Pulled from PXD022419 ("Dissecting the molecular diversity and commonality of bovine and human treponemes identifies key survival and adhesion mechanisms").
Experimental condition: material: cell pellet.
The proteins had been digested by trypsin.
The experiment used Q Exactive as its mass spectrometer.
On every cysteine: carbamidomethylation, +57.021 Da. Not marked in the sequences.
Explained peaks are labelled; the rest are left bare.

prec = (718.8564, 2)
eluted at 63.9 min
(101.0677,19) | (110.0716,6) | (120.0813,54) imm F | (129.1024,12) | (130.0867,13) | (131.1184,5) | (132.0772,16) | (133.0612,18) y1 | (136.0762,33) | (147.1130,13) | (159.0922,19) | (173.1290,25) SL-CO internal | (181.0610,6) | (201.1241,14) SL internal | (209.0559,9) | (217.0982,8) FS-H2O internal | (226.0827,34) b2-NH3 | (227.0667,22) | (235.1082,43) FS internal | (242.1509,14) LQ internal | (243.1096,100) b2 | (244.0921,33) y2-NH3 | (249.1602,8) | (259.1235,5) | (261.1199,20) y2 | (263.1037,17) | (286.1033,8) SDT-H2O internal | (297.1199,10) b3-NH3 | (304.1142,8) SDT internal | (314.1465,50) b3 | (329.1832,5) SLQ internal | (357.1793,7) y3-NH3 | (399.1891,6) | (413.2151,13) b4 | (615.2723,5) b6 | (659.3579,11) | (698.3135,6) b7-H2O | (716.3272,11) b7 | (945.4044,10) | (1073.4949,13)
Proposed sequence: NQAVSDTLFSLQN 99%
Modifications: none
Precursor error: +2.7 ppm
Explained intensity: 67%
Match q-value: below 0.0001